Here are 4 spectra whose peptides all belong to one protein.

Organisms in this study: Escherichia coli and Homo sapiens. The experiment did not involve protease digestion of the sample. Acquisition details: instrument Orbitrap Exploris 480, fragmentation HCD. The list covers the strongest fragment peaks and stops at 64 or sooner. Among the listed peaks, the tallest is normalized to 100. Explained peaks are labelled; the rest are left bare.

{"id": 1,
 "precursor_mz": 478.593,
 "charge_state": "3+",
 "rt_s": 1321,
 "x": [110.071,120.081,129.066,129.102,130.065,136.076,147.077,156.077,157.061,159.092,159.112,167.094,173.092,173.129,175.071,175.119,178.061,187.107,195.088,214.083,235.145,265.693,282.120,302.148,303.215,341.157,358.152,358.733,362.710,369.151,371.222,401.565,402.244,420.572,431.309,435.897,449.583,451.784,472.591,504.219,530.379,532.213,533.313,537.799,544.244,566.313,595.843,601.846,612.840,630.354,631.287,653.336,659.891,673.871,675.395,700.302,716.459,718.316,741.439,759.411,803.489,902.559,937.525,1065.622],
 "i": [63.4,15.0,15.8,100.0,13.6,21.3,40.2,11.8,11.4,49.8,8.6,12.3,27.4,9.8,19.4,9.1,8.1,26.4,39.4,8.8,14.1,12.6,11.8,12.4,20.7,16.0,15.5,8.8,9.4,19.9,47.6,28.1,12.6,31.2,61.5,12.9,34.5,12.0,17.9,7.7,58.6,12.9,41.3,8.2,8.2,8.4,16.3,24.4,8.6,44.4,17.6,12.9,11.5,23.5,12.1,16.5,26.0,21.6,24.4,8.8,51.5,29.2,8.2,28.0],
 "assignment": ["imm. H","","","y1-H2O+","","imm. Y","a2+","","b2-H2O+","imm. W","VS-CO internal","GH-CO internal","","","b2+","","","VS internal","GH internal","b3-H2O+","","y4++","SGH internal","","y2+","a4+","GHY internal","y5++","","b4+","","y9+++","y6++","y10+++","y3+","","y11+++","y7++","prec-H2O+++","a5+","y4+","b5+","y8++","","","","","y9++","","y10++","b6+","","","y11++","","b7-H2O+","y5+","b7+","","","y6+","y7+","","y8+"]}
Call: SSGHYVSWVKRK
How sure: 99%
Lower-ranked matches: nothing close

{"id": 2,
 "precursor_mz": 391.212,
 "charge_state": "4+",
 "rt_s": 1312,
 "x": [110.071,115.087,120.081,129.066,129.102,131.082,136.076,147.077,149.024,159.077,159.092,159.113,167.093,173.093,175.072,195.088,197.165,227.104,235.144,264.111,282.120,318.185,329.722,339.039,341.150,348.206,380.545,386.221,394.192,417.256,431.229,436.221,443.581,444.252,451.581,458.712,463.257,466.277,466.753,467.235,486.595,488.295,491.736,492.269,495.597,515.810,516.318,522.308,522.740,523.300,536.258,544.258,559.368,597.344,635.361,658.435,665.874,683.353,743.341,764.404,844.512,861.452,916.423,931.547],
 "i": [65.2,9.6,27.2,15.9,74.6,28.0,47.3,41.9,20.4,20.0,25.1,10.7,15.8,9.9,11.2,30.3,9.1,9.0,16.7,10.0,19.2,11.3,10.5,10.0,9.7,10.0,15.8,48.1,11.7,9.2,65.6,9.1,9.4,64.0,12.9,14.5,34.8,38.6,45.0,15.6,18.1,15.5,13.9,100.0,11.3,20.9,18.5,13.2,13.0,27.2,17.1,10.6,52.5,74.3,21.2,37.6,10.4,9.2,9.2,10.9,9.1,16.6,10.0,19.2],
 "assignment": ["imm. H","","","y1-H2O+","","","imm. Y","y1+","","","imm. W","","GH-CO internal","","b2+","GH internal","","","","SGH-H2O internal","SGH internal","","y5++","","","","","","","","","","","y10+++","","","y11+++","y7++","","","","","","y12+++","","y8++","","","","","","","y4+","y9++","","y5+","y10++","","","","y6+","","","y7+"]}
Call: SSGHYVSWVKRKQ
How sure: 99%
Lower-ranked matches: nothing close
Likely interfering peptide: KLAPEFAKRN, charge 3, m/z 391.90; its peaks: y3+ at 417.256 | y4+ at 488.295 | y5+ at 635.361 | y6+ at 764.404 | y7+ at 861.452

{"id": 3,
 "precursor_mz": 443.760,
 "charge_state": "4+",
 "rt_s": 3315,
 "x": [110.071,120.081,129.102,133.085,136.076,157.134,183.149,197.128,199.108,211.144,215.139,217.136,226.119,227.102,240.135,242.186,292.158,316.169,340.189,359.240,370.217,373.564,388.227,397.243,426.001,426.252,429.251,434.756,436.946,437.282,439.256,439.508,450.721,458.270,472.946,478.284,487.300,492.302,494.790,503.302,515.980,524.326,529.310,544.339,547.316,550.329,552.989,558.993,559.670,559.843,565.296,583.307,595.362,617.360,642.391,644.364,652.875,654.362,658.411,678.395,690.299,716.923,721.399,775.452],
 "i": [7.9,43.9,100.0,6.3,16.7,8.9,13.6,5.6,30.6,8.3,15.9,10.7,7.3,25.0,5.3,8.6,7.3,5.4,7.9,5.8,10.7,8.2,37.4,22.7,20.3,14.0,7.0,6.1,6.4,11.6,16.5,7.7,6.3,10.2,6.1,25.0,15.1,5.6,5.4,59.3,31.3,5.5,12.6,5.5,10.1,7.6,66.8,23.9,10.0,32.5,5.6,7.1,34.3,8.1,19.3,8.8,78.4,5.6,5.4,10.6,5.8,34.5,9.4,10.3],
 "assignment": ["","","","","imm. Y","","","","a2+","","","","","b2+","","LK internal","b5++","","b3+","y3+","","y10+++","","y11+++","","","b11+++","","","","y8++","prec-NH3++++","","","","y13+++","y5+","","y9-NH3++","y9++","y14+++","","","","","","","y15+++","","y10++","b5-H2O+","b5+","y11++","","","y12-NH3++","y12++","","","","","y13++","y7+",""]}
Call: PELKDALKRYAGALRA
How sure: 99%
Lower-ranked matches: nothing close

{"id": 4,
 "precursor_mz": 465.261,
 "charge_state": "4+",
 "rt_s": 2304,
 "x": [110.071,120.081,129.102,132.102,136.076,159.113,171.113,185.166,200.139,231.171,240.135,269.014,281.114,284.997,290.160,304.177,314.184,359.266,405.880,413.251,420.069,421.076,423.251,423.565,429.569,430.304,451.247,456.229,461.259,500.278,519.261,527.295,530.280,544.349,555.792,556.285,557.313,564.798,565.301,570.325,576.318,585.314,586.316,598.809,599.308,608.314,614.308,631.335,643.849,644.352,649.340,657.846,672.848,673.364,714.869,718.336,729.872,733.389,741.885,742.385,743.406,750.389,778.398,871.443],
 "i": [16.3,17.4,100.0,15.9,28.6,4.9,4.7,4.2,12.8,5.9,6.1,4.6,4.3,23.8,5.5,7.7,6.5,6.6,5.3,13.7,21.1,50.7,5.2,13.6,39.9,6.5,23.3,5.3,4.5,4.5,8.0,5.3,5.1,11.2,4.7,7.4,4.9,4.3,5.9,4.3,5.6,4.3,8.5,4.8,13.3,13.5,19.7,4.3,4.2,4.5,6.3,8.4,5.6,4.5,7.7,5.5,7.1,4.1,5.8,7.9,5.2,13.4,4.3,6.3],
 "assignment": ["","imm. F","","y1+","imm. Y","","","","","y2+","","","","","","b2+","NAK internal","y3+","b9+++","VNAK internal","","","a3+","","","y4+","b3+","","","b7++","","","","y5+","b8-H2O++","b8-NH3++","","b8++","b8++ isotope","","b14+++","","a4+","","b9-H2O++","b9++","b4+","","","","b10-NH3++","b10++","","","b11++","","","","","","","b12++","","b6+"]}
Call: RFFYKEKESVNAKVL
How sure: 99%
Lower-ranked matches: nothing close

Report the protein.
Ubiquitin carboxyl-terminal hydrolase 14 (USP14, P54578, Homo sapiens).

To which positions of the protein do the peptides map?
PELKDALKRYAGALRA (127-142), RFFYKEKESVNAKVL (330-344), SSGHYVSWVKRK (432-443), SSGHYVSWVKRKQ (432-444).

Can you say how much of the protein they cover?
That is 44 of 494 residues, so 9%.